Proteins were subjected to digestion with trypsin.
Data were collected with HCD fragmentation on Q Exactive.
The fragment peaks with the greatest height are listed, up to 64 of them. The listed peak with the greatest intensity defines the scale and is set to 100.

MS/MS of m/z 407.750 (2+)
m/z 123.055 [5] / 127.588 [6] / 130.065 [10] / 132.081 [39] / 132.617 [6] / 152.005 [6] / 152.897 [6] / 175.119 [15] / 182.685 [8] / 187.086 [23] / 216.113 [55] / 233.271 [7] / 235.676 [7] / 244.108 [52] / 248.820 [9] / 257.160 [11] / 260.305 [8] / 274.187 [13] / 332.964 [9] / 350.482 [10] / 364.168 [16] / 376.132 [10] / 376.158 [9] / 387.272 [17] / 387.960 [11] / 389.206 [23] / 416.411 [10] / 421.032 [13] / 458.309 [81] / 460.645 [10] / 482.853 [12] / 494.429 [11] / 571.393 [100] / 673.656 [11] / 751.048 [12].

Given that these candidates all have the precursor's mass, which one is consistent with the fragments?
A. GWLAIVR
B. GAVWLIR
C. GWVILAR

A fits best.

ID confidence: almost certain
Marked peaks: 175.119 y(1), 274.187 y(2), 387.272 y(3), 458.309 y(4), 571.393 y(5), 244.108 b(2), 257.160 y(2)-NH3, 216.113 a(2)